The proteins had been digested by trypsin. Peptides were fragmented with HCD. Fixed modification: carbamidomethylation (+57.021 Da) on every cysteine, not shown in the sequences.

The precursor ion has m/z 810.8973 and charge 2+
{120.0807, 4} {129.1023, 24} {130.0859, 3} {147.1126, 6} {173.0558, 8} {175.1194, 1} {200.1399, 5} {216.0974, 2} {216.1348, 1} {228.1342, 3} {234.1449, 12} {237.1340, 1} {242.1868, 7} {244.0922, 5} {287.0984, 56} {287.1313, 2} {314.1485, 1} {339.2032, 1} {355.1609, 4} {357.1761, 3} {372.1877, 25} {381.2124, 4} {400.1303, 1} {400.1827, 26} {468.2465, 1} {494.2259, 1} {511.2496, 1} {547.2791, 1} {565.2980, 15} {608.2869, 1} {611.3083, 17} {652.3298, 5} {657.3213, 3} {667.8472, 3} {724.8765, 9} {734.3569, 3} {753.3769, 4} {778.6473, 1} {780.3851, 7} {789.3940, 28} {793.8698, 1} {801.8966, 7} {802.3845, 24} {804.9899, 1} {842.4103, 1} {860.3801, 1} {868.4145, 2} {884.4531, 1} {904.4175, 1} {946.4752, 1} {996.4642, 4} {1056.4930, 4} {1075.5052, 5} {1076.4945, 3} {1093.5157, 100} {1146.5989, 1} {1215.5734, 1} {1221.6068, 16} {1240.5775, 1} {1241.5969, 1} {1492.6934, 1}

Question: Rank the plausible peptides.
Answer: [+43.0058]-ENIKPNETSPSFSK
ID confidence: very high, 99%

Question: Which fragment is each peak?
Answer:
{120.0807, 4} [imm(F)] {129.1023, 24} [y1-H2O] {130.0859, 3} [y1-NH3] {147.1126, 6} [y1] {173.0558, 8} [b1] {175.1194, 1} [unknown] {200.1399, 5} [NI-CO internal] {216.0974, 2} [NE-CO internal] {216.1348, 1} [y2-H2O] {228.1342, 3} [NI internal] {234.1449, 12} [y2] {237.1340, 1} [unknown] {242.1868, 7} [IK internal] {244.0922, 5} [NE internal] {287.0984, 56} [b2] {287.1313, 2} [unknown] {314.1485, 1} [unknown] {339.2032, 1} [unknown] {355.1609, 4} [unknown] {357.1761, 3} [unknown] {372.1877, 25} [a3] {381.2124, 4} [y3] {400.1303, 1} [unknown] {400.1827, 26} [b3] {468.2465, 1} [y4] {494.2259, 1} [unknown] {511.2496, 1} [b4-NH3] {547.2791, 1} [unknown] {565.2980, 15} [y5] {608.2869, 1} [unknown] {611.3083, 17} [y11++] {652.3298, 5} [y6] {657.3213, 3} [unknown] {667.8472, 3} [y12++] {724.8765, 9} [y13++] {734.3569, 3} [unknown] {753.3769, 4} [y7] {778.6473, 1} [unknown] {780.3851, 7} [unknown] {789.3940, 28} [unknown] {793.8698, 1} [unknown] {801.8966, 7} [precursor-H2O++] {802.3845, 24} [precursor-NH3++] {804.9899, 1} [unknown] {842.4103, 1} [unknown] {860.3801, 1} [unknown] {868.4145, 2} [b7] {884.4531, 1} [unknown] {904.4175, 1} [unknown] {946.4752, 1} [unknown] {996.4642, 4} [y9] {1056.4930, 4} [b9] {1075.5052, 5} [y10-H2O] {1076.4945, 3} [y10-NH3] {1093.5157, 100} [y10] {1146.5989, 1} [unknown] {1215.5734, 1} [unknown] {1221.6068, 16} [y11] {1240.5775, 1} [b11] {1241.5969, 1} [unknown] {1492.6934, 1} [unknown]

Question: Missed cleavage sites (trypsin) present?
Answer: Count: 0.

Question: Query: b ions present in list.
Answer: b1, b2, b3, b7, b9 and b11.

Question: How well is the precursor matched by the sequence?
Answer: m/z (calc) = 810.8968; error = +0.6 ppm.